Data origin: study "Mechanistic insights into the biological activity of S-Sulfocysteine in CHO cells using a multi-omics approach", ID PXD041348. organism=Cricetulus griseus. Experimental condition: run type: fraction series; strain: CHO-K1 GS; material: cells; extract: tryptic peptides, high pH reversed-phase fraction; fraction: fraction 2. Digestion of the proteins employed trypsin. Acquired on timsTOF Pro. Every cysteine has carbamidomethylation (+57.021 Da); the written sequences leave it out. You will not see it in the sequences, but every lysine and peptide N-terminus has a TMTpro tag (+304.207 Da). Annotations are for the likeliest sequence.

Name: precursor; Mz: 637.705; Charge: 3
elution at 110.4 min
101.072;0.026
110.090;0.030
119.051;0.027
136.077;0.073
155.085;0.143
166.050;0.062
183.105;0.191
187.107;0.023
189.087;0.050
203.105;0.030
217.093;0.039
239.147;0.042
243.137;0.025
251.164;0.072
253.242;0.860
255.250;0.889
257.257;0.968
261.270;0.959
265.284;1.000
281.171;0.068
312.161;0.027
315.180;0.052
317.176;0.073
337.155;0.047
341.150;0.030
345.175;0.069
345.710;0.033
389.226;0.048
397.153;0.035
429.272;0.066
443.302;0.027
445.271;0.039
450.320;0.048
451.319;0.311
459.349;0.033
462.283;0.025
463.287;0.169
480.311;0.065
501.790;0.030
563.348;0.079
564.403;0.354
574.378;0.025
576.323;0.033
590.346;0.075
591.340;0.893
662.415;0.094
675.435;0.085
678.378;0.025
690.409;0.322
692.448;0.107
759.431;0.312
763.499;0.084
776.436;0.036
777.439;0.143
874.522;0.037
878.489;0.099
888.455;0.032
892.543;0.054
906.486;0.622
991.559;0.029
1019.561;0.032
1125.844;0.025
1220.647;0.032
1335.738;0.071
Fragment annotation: y1 +K at 451.319; y2 +L at 564.403; y4 +AQ at 763.499; y5 +E at 892.543; b2 +TG at 463.287; b3 +Q at 591.340; b4 +V at 690.409; b5 +S at 777.439; b6 +E at 906.486; b7 +L at 1019.561; y3-NH3 at 675.435; y5-H2O at 874.522; b2-H2O at 445.271; b5-H2O at 759.431; a3 at 563.348; a4 at 662.415; a6 at 878.489; Imm-Q at 101.072
Ranked matches:
#1 TGQVSELEAQLK [99%]
Modified residues: only the fixed ones
Elemental formula: C71[13C]14H145N17[15N]4O27
Matched intensity: 36%
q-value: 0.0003
Precursor neutral mass: 1910.093 Da